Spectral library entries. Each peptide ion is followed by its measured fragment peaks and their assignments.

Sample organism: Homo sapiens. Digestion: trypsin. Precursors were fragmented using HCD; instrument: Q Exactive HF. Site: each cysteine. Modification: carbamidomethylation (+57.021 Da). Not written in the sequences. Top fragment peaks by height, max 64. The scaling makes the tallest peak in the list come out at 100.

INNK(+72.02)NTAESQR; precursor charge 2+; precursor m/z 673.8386
[
212.672 [14.4],
213.654 [50.0],
228.134 [39.4] <b2>,
248.895 [15.2],
272.135 [15.5],
277.837 [15.5],
280.296 [13.9],
315.167 [25.1] <internal NK(+72.02)>,
390.210 [36.9] <y3>,
429.210 [23.0] <internal NNK(+72.02)>,
486.233 [15.6],
519.253 [35.3] <y4>,
542.290 [24.2] <b4>,
545.569 [17.7],
584.536 [19.1],
590.289 [48.2] <y5>,
691.334 [50.7] <y6>,
788.348 [20.9] <y7-NH3>,
805.384 [100.0] <y7>,
1005.494 [20.8] <y8>,
1119.535 [40.0] <y9>,
1244.554 [27.4]
]
Match probability: 90%

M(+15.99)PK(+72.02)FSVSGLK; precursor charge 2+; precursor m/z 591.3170
[
217.101 [9.8] <a2>,
245.098 [6.0] <b2>,
254.274 [4.3],
260.197 [7.8] <y2>,
264.136 [5.3],
270.184 [5.1] <internal PK(+72.02)-CO>,
298.176 [11.7] <internal PK(+72.02)>,
308.163 [5.8],
317.217 [18.9] <y3>,
320.192 [5.0],
336.157 [14.5],
348.196 [3.9],
353.181 [8.6],
357.709 [5.0],
363.202 [7.9],
381.212 [27.3] <b3-CH4SO>,
404.251 [41.9] <y4>,
417.249 [4.2],
426.237 [4.4],
427.202 [5.3] <b3-H2O>,
445.208 [17.7] <b3>,
455.230 [12.8],
469.276 [5.5] <y8²⁺>,
474.263 [12.2],
503.317 [14.0] <y5>,
516.299 [4.5],
517.799 [74.3] <y9²⁺>,
522.790 [11.9],
528.280 [7.2] <b4-CH4SO>,
550.310 [13.5],
552.244 [6.1],
559.318 [100.0] <parent-CH4SO²⁺>,
569.342 [4.7],
570.255 [5.2],
582.313 [11.2] <parent-H2O²⁺>,
584.530 [8.3],
687.396 [4.4],
714.408 [6.2],
719.396 [3.8] <y7-H2O>,
737.421 [91.3] <y7>,
858.436 [8.5] <b8-CH4SO>,
937.537 [34.2] <y8>,
971.513 [6.5],
1034.594 [18.6] <y9>,
1035.582 [4.7]
]
Match probability: 90%